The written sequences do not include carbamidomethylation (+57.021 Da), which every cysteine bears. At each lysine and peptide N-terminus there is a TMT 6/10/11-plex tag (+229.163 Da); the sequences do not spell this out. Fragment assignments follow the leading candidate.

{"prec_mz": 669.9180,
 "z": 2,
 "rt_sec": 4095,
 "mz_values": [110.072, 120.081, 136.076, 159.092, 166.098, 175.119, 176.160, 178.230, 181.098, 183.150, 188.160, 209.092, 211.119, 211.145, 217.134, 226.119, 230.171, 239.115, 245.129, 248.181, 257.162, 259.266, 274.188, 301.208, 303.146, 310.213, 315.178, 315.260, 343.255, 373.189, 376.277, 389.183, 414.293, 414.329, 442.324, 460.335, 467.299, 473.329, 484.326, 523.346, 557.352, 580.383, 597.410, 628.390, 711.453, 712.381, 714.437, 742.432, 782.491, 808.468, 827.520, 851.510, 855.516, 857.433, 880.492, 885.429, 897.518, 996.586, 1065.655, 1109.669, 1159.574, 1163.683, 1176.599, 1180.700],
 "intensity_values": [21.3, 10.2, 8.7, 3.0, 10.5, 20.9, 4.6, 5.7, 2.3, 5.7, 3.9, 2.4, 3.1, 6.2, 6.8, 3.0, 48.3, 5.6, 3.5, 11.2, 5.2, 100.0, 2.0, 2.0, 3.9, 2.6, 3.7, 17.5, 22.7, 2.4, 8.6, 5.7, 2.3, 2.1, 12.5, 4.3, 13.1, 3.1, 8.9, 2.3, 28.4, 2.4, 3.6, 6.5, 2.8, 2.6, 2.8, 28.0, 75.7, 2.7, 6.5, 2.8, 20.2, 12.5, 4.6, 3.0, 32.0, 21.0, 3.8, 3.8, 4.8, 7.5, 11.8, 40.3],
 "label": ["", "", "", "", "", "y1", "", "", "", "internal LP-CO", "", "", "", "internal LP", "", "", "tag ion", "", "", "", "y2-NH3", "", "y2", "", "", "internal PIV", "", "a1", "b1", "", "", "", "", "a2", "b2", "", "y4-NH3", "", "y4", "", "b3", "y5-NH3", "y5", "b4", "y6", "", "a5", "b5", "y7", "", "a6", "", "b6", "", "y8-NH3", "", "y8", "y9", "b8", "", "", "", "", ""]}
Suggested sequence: IVN(+0.98)ANLPIVR
Confidence in the match: confident
Other possibilities: none
Formula: C58[13C]4H108N15[15N]O16; Cleavages seen: 8 of 9; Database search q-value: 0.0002; Protein match: Threonine--tRNA ligase 1 (thrS, P18255); Location: 130-139; Measured neutral mass: 1337.821 Da; Residues whose order the peaks leave open: P7-I8

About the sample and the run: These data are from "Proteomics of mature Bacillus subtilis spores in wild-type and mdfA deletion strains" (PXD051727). Sample organism: Bacillus subtilis PY79. Sample conditions: strain: PY79; material: mature spores; extract: high pH reversed-phase peptide fraction; fraction: 5. Digestion of the proteins employed trypsin. Tandem mass spectra were obtained on Orbitrap Fusion.